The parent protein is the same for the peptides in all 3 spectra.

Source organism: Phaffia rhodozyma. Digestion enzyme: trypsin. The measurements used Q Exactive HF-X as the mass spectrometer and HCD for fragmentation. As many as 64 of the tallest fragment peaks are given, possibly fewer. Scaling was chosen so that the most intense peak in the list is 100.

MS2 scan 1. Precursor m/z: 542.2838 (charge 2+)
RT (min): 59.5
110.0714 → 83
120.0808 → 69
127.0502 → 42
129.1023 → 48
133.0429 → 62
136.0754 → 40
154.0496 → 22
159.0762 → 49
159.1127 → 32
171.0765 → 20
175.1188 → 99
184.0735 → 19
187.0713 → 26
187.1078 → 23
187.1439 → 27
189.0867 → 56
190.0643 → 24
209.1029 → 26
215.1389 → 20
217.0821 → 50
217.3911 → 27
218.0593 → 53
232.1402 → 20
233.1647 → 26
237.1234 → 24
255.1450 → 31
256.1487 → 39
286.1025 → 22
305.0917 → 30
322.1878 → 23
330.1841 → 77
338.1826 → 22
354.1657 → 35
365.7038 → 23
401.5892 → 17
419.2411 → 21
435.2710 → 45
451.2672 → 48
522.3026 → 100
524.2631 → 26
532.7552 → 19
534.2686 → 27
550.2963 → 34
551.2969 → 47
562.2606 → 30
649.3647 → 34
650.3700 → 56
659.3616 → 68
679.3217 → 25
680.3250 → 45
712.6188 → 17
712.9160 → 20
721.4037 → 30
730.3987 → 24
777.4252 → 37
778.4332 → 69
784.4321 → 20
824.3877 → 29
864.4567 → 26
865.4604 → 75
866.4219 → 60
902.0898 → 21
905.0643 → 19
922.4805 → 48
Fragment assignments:
175.1188 y1 +R
338.1826 y2 +Y
451.2672 y3 +L
522.3026 y4 +A
659.3616 y5 +H
330.1841 y5 2+
730.3987 y6 +A
365.7038 y6 2+
354.1657 b3 +[Gln->pyro-Glu]-QEL
562.2606 b5 +AH
534.2686 a5
110.0714 Imm-H
136.0754 Imm-Y
Shortlist:
1. [Gln->pyro-Glu]-QELAHALYR	99%
Probable co-eluting peptide: C[Carbamidomethyl]GSGAVDLFR (2+, m/z 541.26): b2 218.0593, b3 305.0917, y2 322.1878, y3 435.2710, y4 550.2963, y5 649.3647, y7 777.4252, y8 864.4567

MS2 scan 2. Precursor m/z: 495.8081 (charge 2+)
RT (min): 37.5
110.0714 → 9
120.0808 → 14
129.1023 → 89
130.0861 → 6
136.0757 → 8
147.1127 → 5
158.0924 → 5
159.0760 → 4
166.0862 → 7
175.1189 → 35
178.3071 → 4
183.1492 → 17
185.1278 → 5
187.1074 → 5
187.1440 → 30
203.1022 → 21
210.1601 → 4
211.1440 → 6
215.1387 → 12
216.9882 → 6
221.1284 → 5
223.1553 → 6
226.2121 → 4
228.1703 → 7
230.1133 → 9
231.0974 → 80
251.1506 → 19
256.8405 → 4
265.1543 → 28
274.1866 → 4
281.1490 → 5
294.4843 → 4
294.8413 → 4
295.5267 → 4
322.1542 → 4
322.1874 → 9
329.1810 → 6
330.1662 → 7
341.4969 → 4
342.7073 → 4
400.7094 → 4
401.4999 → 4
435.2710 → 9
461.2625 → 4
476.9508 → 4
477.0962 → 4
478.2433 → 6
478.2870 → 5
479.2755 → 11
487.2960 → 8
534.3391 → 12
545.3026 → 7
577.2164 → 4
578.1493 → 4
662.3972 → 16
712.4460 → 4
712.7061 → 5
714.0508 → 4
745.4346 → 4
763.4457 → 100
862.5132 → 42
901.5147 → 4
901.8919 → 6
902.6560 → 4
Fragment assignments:
175.1189 y1 +R
322.1874 y2 +F
435.2710 y3 +L
534.3391 y4 +V
662.3972 y5 +Q
763.4457 y6 +T
862.5132 y7 +V
228.1703 b2 +KV
158.0924 y1-NH3
745.4346 y6-H2O
210.1601 b2-H2O
211.1440 b2-NH3
487.2960 precursor-NH3 2+
329.1810 internal-VTQ
120.0808 Imm-F
Shortlist:
1. KVTQVLFR	99%

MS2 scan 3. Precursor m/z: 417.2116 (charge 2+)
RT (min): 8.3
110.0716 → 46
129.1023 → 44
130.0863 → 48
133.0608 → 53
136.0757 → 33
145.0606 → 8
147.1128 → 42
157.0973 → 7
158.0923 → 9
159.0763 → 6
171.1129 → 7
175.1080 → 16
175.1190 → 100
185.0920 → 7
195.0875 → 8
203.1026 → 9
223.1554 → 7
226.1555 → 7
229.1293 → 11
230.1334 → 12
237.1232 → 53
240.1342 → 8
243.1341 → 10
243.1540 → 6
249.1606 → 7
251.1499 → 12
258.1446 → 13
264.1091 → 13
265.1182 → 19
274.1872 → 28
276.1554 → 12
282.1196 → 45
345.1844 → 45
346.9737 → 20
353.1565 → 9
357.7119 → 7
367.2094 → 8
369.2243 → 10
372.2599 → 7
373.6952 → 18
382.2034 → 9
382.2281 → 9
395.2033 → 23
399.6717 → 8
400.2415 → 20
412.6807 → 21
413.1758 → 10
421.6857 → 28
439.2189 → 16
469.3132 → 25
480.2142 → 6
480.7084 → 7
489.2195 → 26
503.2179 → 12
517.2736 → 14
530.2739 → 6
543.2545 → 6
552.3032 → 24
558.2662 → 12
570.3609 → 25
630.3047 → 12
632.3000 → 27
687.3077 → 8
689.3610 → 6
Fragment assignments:
147.1128 y1 +K
276.1554 y2 +E
439.2189 y3 +Y
552.3032 y4 +L
689.3610 y5 +H
345.1844 y5 2+
373.6952 y6 2+ +G
145.0606 b2 +SG
282.1196 b3 +H
395.2033 b4 +L
558.2662 b5 +Y
687.3077 b6 +E
129.1023 y1-H2O
130.0863 y1-NH3
258.1446 y2-H2O
264.1091 b3-H2O
367.2094 a4
530.2739 a5
543.2545 internal-HLYE
110.0716 Imm-H
136.0757 Imm-Y
Shortlist:
1. SGHLYEK	99%

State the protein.
Pre-mRNA-processing factor 19 (A0A0F7SNN8).

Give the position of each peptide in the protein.
SGHLYEK (20-26), QELAHALYR (101-109), KVTQVLFR (256-263).

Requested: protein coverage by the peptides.
24 of 515 residues; coverage 5%.